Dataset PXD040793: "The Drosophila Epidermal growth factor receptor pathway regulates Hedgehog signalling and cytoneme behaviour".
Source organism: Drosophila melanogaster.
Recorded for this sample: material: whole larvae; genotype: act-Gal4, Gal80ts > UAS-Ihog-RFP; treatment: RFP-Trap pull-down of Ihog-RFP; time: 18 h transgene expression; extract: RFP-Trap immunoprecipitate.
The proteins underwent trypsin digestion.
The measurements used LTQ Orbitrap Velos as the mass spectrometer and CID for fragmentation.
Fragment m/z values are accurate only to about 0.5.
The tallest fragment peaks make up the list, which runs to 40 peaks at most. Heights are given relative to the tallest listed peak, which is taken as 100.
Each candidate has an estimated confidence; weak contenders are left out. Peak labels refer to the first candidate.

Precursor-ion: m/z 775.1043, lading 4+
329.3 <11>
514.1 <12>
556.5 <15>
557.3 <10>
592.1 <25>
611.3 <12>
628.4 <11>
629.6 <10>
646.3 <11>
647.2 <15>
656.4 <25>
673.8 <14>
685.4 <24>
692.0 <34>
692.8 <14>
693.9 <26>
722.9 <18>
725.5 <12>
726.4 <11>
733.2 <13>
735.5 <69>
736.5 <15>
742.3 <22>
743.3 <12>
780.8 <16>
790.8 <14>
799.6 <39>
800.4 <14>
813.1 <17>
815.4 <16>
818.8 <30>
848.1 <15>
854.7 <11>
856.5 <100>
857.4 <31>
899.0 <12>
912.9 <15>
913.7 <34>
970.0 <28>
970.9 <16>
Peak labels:
- 329.3: y3
- 611.3: y6
- 725.5: y7
- 556.5: y11^2
- 592.1: y12^2
- 656.4: y13^2
- 692.0: y14^2
- 735.5: y15^2
- 799.6: y16^2
- 856.5: y17^2
- 912.9: y18^2
- 970.0: y19^2
- 646.3: b8
- 514.1: y5 or b7-H2O
Peptide matches:
1. AGGSN(deam)GSNNGNNNNLNQSAEAGSIENPGKPGR	tentative
2. AGGSNGSN(deam)NGNNNNLNQSAEAGSIENPGKPGR	doubtful
3. AGGSNGSNN(deam)GNNNNLNQSAEAGSIENPGKPGR	doubtful
The site of the modification is ambiguous.
Protein match: Interference hedgehog (ihog, Q9VM64)
Residues: 830-861